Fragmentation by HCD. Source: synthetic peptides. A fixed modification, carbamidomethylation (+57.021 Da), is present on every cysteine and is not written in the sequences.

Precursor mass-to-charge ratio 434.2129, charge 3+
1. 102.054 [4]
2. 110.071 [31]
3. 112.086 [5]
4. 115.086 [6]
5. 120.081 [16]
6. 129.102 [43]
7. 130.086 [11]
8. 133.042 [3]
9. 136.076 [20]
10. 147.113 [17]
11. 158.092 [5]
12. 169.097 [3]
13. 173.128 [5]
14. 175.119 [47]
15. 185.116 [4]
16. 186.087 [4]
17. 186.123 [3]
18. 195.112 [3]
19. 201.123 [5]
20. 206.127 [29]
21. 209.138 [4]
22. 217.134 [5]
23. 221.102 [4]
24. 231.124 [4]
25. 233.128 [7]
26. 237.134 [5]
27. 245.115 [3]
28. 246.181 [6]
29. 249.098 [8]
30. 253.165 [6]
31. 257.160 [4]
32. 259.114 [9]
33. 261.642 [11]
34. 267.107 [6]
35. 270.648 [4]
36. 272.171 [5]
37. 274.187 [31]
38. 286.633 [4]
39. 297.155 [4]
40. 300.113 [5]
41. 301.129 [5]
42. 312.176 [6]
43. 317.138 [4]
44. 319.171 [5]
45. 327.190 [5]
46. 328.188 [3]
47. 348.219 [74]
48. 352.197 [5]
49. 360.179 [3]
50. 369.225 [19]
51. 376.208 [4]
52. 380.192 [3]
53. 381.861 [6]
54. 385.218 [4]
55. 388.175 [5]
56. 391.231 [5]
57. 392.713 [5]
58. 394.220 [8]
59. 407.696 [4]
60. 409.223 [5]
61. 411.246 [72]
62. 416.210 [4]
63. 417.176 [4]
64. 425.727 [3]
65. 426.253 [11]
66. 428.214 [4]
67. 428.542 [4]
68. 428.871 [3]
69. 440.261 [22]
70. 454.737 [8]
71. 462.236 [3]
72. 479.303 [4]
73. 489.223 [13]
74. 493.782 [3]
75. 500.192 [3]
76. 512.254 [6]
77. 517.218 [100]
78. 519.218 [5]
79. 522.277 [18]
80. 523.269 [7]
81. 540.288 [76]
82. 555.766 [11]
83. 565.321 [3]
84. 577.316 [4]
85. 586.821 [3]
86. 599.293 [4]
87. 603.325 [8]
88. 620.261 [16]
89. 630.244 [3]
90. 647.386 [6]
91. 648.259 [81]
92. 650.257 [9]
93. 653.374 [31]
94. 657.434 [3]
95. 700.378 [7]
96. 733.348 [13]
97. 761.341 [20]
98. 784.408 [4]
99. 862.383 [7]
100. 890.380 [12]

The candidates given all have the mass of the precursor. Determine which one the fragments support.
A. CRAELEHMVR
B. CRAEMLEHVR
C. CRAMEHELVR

B, peptide CRAEMLEHVR. b and y ions that find a matching peak: 8 for A, 17 for B and 8 for C.

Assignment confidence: 99%
Matched peaks:
- 517.218: b4
- 648.259: b5
- 540.288: y4
- 411.246: y3
- 175.119: y1
- 653.374: y5
- 110.071: Imm-H
- 274.187: y2
- 206.127: y3²⁺
- 761.341: b6
- 522.277: y4-H2O
- 620.261: a5
- 489.223: a4
- 733.348: a6
- 890.380: b7
- 261.642: y4-H2O²⁺
- 259.114: b4²⁺
- 394.220: y3-NH3
- 249.098: int(EH-H2O)
- 267.107: int(EH)
- 112.086: Imm-R-NH3
- 327.190: y5²⁺
- 158.092: y1-NH3
- 388.175: b3
- 237.134: int(HV)
- 300.113: b2-NH3
- 392.713: y6²⁺
- 317.138: b2
- 784.408: y6
- 102.054: Imm-E
- 257.160: y2-NH3
- 428.214: precursor-H2O³⁺
- 270.648: y4²⁺
- 428.542: precursor-NH3³⁺
- 209.138: int(HV-CO)
- 500.192: b4-NH3
- 380.192: int(LEH)
- 360.179: a3
- 133.042: a1
- 630.244: b5-H2O